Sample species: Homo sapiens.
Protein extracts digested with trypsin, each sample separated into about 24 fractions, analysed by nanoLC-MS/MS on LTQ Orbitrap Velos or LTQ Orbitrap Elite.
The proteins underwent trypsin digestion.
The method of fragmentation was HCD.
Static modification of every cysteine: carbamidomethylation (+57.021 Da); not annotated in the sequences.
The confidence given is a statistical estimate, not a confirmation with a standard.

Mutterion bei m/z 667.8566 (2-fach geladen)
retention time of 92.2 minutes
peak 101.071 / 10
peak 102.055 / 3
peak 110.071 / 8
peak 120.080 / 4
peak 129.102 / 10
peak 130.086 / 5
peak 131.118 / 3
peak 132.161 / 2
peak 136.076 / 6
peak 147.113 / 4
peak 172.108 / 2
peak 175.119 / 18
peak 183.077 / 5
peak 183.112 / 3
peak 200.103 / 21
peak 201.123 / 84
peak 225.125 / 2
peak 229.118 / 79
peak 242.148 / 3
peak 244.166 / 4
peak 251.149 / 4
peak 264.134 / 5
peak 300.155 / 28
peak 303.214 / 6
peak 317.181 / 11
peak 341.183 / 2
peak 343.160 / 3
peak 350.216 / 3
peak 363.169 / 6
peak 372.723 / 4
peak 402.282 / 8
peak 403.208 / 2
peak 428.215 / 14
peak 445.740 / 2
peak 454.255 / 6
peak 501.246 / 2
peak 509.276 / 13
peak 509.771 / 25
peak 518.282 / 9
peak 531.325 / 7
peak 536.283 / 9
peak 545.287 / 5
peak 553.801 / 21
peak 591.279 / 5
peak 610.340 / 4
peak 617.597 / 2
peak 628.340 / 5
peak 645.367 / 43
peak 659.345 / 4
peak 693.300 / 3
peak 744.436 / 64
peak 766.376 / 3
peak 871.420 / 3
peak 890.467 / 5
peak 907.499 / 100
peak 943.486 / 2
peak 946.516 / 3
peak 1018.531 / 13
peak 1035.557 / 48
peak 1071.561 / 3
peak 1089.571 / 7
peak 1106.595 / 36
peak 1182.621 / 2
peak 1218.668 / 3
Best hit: DLAQYVNEVKR 99%
Share of listed intensity explained: 86%
Bond coverage: 10 of 10
Order not shown by the fragments: none
Fragment ions: 907.499 y7; 201.123 a2; 229.118 b2; 744.436 y6; 1035.557 y8; 645.367 y5; 1106.595 y9; 300.155 b3; 509.771 y8-NH3²⁺; 553.801 y9²⁺; 200.103 internal AQ; 175.119 y1; 428.215 b4; 509.276 y8-H2O²⁺; 1018.531 y8-NH3; 101.071 immonium Q; 518.282 y8²⁺; 402.282 y3; 531.325 y4; 1089.571 y9-NH3; 136.076 immonium Y; 454.255 y7²⁺; 363.169 internal AQY; 303.214 y2; 890.467 y7-NH3; 545.287 y9-NH3²⁺; 591.279 b5; 628.340 y5-NH3; 659.345 parent-NH3²⁺; 372.723 y6²⁺; 610.340 y10²⁺; 102.055 immonium E; 343.160 internal VNE; 445.740 y7-NH3²⁺; 172.108 internal AQ-CO